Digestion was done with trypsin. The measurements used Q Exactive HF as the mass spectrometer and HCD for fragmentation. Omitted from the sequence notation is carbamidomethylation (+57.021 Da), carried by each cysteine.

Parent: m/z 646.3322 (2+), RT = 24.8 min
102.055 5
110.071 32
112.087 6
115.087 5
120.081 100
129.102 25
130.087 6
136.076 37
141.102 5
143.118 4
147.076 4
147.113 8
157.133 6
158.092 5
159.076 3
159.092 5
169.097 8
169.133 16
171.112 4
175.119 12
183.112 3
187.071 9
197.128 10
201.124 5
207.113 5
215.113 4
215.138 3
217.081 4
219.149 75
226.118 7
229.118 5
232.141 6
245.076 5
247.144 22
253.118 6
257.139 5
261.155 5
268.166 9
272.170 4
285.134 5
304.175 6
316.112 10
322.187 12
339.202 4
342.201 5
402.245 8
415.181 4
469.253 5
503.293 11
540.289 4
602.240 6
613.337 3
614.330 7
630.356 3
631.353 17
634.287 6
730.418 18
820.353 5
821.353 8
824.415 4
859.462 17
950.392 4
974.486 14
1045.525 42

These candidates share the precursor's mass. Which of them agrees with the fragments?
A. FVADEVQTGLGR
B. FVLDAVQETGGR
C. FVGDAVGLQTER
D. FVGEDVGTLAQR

The answer is A, FVADEVQTGLGR. Match counts for b and y ions: 10 for A, 4 for B, 3 for C and 4 for D.

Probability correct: 99%
Fragment matches:
102.06: immonium E
112.09: immonium R-NH3
120.08: immonium F
143.12: internal VA-CO
158.09: y(1)-NH3
159.08: internal TG
171.11: internal VA
175.12: y(1)
187.07: internal AD
201.12: internal EV-CO
215.11: y(2)-NH3
217.08: internal DE-CO
219.15: a(2)
229.12: internal EV
232.14: y(2)
245.08: internal DE
247.14: b(2)
316.11: internal ADE
402.25: y(4)
415.18: internal VADE
503.29: y(5)
613.34: y(6)-H2O
614.33: y(6)-NH3
631.35: y(6)
730.42: y(7)
859.46: y(8)
974.49: y(9)
1045.53: y(10)